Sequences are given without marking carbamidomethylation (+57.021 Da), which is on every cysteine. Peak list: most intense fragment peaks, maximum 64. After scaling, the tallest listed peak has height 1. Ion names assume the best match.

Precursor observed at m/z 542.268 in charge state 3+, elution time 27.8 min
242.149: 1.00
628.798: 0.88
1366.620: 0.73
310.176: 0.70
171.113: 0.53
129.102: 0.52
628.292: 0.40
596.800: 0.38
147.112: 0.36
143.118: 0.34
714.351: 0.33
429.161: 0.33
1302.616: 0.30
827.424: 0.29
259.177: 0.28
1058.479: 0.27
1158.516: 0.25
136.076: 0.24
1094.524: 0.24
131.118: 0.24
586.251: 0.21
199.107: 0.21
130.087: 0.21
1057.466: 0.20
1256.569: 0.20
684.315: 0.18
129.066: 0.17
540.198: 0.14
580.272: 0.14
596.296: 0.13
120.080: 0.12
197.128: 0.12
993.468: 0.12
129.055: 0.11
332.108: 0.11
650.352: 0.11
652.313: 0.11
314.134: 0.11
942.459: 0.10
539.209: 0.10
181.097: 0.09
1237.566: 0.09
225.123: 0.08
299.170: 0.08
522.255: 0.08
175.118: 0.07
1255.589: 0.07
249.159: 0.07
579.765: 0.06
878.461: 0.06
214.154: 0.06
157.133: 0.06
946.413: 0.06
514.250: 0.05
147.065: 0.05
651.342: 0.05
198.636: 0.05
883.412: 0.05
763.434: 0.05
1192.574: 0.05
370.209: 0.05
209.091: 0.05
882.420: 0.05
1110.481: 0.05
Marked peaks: 129.066 [b2] | 129.102 [y1-H2O] | 130.087 [y1-NH3] | 136.076 [imm. Y] | 143.118 [int GL-CO] | 147.112 [y1] | 171.113 [int GL] | 181.097 [int PT-H2O] | 199.107 [int PT] | 214.154 [a3] | 242.149 [b3] | 299.170 [int GLQ] | 310.176 [y2] | 314.134 [int PTD] | 332.108 [int TDD] | 370.209 [b4] | 429.161 [int PTDD] | 522.255 [y4-CH4SO] | 579.765 [y9^2+] | 586.251 [y4] | 596.296 [y10-CH4SO^2+] | 628.292 [y10^2+] | 650.352 [y5-CH4SO] | 714.351 [y5] | 763.434 [y6-CH4SO] | 827.424 [y6] | 878.461 [y7-CH4SO] | 942.459 [y7] | 1057.466 [y8] | 1158.516 [y9] | 1237.566 [y10-H2O] | 1255.589 [y10] | 1366.620 [y11-NH3]
Rank 1: AGLQPTDDIKM(ox)EYK
Reliability: 99%
Modifications: oxidation on M11 | Elemental formula: C70H113N17O25S | Bonds covered: 11 of 13 | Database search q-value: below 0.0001 | From protein: Isoleucine--tRNA ligase, cytoplasmic (SMACR_07812, A0A8S8ZH26) | Location: 997-1010 | Protein's organism: Sordaria macrospora | Neutral mass: 1623.782 Da | Stretches of unproven order: A1-G2, M11-E12

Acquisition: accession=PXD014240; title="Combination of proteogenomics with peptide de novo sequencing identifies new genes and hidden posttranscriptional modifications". Organism(s): Sordaria macrospora. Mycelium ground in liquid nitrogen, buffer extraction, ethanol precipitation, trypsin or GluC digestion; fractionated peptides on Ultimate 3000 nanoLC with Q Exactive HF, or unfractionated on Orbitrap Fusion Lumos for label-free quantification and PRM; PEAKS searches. Sample details: strain: R19027 (wild type); genotype: wild type; genome: PRJNA391581; material: mycelium; time: 7 days; medium: BMM liquid medium; method: trypsin digestion, pH 8. Enzyme: trypsin.